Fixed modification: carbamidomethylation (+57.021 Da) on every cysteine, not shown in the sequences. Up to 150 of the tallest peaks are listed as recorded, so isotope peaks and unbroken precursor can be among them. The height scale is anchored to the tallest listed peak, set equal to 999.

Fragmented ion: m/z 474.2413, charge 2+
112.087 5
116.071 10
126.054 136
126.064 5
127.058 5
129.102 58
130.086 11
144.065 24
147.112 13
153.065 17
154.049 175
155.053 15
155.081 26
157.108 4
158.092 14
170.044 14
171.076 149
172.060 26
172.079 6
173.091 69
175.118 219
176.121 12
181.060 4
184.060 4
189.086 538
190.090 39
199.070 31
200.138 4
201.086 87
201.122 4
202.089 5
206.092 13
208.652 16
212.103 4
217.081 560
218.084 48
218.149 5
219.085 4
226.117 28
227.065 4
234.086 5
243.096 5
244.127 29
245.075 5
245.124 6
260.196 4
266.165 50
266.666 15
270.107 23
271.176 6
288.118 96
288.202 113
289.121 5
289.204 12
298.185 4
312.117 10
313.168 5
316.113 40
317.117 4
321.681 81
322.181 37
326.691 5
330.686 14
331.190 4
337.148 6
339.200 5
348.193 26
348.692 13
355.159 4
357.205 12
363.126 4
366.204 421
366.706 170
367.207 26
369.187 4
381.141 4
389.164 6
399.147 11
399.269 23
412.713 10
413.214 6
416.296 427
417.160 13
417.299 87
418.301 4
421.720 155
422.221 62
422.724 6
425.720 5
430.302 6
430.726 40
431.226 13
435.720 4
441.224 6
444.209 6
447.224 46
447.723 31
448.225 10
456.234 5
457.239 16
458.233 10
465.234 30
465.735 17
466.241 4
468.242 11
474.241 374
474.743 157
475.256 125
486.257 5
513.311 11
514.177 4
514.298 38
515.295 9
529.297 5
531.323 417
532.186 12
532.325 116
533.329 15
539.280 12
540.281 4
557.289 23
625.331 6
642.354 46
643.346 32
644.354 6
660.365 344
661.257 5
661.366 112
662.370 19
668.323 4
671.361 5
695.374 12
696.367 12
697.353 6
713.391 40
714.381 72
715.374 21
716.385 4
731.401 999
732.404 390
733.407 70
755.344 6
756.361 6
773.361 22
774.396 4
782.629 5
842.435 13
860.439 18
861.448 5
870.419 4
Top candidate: SEAEDKIR
Confidence in the match: 99%
PTMs: none
Calculated mass: 946.4720 Da
Error: -4.1 ppm
Share of listed intensity explained: 84%
Taxon: Homo sapiens
Order taken from the database: none
Labelled peaks: 112.087 is imm. R-NH3, 157.108 is y1-H2O, 158.092 is y1-NH3, 173.091 is internal-EA-CO, 175.118 is y1, 176.121 is y1 M+1, 189.086 is a2, 190.090 is a2 M+1, 199.070 is b2-H2O, 201.086 is internal-EA, 202.089 is internal-EA M+1, 217.081 is b2, 218.084 is b2 M+1, 219.085 is b2 M+2, 227.065 is internal-ED-H2O, 244.127 is internal-DK, 245.075 is internal-ED, 266.165 is y4^2, 266.666 is y4^2 M+1, 270.107 is b3-H2O, 271.176 is y2-NH3, 288.118 is b3, 288.202 is y2, 289.121 is b3 M+1, 289.204 is y2 M+1, 316.113 is internal-AED, 317.117 is internal-AED M+1, 321.681 is y5-H2O^2, 322.181 is y5-H2O^2 M+1, 330.686 is y5^2, 331.190 is y5^2 M+1, 366.204 is y6^2, 366.706 is y6^2 M+1, 367.207 is y6^2 M+2, 389.164 is a4, 399.147 is b4-H2O, 399.269 is y3-NH3, 416.296 is y3, 417.160 is b4, 417.299 is y3 M+1, 418.301 is y3 M+2, 421.720 is y7-H2O^2, 422.221 is y7-H2O^2 M+1, 422.724 is y7-H2O^2 M+2, 430.726 is y7^2, 431.226 is y7^2 M+1, 444.209 is internal-AEDK, 465.234 is parent-H2O^2, 465.735 is parent-H2O^2 M+1, 466.241 is parent-H2O^2 M+2, 474.241 is parent^2, 474.743 is parent^2 M+1, 486.257 is internal-EDKI, 513.311 is y4-H2O, 514.177 is b5-H2O, 514.298 is y4-NH3, 531.323 is y4, 532.186 is b5, 532.325 is y4 M+1, 533.329 is y4 M+2, 642.354 is y5-H2O, 660.365 is y5, 661.366 is y5 M+1, 662.370 is y5 M+2, 713.391 is y6-H2O, 714.381 is y6-NH3, 731.401 is y6, 732.404 is y6 M+1, 733.407 is y6 M+2, 773.361 is b7, 842.435 is y7-H2O, 860.439 is y7, 861.448 is y7 M+1

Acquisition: The material is from Homo sapiens. Fragmentation by HCD.